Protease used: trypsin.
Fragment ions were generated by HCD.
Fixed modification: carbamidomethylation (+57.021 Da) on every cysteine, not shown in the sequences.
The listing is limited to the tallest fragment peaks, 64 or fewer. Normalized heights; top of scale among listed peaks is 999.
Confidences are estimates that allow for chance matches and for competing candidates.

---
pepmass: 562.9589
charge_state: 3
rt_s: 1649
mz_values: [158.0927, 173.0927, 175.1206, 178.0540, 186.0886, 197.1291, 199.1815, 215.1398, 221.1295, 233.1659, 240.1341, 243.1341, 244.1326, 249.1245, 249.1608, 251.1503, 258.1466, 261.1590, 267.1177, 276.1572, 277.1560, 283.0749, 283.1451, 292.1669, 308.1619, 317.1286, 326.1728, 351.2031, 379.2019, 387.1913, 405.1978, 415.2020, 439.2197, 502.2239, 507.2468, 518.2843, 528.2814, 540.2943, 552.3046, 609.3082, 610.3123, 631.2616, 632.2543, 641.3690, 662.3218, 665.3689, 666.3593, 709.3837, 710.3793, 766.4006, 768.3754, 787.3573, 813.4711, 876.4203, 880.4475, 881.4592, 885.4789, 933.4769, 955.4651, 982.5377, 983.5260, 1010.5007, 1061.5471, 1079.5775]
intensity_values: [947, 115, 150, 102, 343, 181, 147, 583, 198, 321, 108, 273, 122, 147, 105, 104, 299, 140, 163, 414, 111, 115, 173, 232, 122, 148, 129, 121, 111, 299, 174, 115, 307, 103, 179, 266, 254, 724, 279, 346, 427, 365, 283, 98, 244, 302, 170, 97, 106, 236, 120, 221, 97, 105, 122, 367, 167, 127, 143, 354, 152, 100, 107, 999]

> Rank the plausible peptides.
- NAMYKPPGYIIYEK: 99%

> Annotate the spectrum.
276.1572 = y2, 439.2197 = y3, 552.3046 = y4, 885.4789 = y7, 982.5377 = y8, 1079.5775 = y9, 540.2943 = y9++, 186.0886 = b2, 317.1286 = b3, 258.1466 = y2-H2O, 158.0927 = a2, 415.2020 = int(PPGY), 528.2814 = int(PPGYI), 641.3690 = int(PPGYII)
Probably co-isolated: KDEEEVGMTFIEEK, 3+, precursor 561.93. Ions: 405.1978 = y3, 518.2843 = y4, 631.2616 = b5, 766.4006 = y6